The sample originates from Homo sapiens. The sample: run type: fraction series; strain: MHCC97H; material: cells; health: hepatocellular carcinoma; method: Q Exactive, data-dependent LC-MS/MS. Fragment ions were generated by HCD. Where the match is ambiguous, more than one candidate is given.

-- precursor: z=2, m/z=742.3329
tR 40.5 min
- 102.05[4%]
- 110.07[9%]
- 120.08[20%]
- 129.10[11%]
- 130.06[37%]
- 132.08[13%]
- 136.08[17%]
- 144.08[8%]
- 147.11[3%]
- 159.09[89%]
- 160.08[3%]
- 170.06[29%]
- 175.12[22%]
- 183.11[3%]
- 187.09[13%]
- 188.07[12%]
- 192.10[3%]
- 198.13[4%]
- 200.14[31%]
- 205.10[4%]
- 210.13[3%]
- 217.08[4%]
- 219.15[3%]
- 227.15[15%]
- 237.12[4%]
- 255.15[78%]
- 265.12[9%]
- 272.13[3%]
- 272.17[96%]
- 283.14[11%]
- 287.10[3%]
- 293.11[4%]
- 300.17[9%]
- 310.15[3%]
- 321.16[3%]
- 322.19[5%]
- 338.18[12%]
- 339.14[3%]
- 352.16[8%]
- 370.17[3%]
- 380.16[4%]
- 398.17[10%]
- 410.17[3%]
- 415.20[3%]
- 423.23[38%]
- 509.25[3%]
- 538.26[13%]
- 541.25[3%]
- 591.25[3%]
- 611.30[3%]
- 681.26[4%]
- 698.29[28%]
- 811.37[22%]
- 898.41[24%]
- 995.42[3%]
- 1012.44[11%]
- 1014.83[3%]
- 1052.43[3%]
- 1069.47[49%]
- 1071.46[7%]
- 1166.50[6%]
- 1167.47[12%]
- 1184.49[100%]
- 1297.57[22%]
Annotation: 175.12 = y1; 322.19 = y2; 423.23 = y3; 538.26 = y4; 698.29 = y5; 811.37 = y6; 898.41 = y7; 1012.44 = y8; 1069.47 = y9; 1184.49 = y10; 1297.57 = y11; 300.17 = b2; 415.20 = b3; 681.26 = y5-NH3; 995.42 = y8-NH3; 1052.43 = y9-NH3; 1166.50 = y10-H2O; 1167.47 = y10-NH3; 272.17 = a2; 217.08 = int DT; 287.10 = int DGN; 120.08 = imm. F; 159.09 = imm. W
Sequence: WLDGNSLC(+57.02)DTFR [99%]
Modifications: carbamidomethylation on C8
Formula: C64H94N18O21S
Precursor error: -3.3 ppm
Bond coverage: 11 of 11
Species: Homo sapiens
Neutral mass: 1482.651 Da
Residues the ladder does not order: none